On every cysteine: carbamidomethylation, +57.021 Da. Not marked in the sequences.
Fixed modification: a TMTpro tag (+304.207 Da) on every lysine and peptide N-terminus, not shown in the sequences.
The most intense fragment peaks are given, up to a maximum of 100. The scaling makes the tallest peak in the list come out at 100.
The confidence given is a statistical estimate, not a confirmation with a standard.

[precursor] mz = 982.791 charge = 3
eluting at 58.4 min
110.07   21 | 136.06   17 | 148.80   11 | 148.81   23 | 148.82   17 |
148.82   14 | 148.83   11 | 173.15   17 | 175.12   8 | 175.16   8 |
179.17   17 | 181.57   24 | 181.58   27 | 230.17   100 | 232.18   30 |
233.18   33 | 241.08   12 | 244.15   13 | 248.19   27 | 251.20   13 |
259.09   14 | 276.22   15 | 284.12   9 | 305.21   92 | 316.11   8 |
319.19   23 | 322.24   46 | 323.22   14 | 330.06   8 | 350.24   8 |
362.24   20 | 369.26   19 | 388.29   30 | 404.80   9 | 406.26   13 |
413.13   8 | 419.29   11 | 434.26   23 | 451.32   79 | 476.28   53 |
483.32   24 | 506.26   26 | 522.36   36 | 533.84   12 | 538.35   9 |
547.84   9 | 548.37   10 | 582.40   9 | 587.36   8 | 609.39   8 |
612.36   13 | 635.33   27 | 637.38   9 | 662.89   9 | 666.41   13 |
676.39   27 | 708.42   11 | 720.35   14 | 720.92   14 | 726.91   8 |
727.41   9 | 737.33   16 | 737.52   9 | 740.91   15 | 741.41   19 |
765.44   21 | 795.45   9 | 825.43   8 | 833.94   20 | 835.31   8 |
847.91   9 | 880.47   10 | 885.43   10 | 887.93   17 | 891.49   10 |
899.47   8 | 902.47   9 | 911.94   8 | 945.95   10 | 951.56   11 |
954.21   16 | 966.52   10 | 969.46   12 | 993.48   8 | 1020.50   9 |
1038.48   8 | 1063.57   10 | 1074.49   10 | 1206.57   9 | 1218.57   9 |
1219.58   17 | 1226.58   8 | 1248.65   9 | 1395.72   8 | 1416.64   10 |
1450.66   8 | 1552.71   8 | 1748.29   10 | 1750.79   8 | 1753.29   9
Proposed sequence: KVEEEQEADEEDVSEEEAED
Assignment confidence: weak
Not ruled out: n/a
Neutral mass: 2945.351 Da
Annotated peaks: 305.21 whole tag, 316.11 y3-H2O, 369.26 b1++, 483.32 b3++, 547.84 b4++, 612.36 b5++, 676.39 b6++, 737.52 b1, 740.91 b7++, 741.41 b7++ M+1, 825.43 b9-NH3++, 833.94 b9++, 1020.50 b12++

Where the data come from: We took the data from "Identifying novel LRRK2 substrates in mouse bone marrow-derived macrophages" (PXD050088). Sample: Mus musculus. The study asks how the Parkinson's disease-linked LRRK2 G2019S variant, and a kinase-dead D1994A mutant, change LRRK2 substrate phosphorylation in mouse bone marrow-derived macrophages after lysosomal damage. Wild-type and mutant macrophages, untreated or treated with LLOMe, were compared by TMTpro 16-plex proteomics and phosphoproteomics with four replicates per condition. Recorded for this sample: material: bone marrow-derived macrophages. Proteolysis was carried out with trypsin. Fragmentation by HCD; spectra measured on Orbitrap Eclipse.